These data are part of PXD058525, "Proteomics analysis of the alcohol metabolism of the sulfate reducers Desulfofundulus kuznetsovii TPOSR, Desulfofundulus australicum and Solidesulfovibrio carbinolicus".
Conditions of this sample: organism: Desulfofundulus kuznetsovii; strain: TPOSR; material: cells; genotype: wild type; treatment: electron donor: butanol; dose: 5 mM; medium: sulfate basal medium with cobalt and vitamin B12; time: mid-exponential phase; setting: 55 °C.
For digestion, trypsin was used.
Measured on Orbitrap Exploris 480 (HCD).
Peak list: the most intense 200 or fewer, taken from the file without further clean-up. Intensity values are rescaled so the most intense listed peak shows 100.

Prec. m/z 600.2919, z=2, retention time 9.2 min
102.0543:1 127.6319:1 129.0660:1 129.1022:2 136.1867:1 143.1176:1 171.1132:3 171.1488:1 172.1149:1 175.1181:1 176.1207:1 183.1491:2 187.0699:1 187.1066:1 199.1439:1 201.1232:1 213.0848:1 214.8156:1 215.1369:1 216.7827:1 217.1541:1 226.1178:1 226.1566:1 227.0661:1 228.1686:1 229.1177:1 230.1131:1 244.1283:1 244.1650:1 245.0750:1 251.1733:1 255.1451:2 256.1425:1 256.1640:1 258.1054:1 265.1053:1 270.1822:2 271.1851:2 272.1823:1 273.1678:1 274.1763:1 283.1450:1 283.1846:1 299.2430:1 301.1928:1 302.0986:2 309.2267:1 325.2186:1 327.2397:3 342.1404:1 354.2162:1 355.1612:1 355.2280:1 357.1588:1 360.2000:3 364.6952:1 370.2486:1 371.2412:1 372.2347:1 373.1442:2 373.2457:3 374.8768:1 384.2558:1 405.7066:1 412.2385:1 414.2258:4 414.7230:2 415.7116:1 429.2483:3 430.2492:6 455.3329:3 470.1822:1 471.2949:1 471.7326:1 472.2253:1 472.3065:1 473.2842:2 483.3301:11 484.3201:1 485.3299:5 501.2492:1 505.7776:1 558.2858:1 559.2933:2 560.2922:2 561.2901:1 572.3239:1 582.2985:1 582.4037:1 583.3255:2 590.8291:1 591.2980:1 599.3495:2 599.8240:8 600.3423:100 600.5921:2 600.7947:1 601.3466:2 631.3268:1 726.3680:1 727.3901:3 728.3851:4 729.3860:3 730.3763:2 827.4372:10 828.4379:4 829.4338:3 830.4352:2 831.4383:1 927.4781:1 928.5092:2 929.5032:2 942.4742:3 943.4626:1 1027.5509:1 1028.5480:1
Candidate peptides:
1. AGEDPEQLGQR (90%)
PTMs: none
Molecular formula: C48H78N16O20
Theoretical neutral mass: 1198.5578 Da
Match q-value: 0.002
Precursor neutral mass: 1198.569 Da
Order not fixed by the main ion series: A1-G2, E6-Q7, G9-Q10
Fragment assignments:
ion	m/z
y_7	827.44
y_7++	414.23
y_7 13C	828.44
y_3	360.20
y_7 13C2	829.43
y_8	942.47
y_7 13C3	830.44
y_4	473.28
y_6	730.38
GED internal	302.10
b_2	129.07
y_1	175.12
imm. E	102.05
b_3	258.11
a_3	230.11
y_7-NH3++	405.71
y_8++	471.73
y_1 13C	176.12
b_5	470.18
PEQ internal	355.16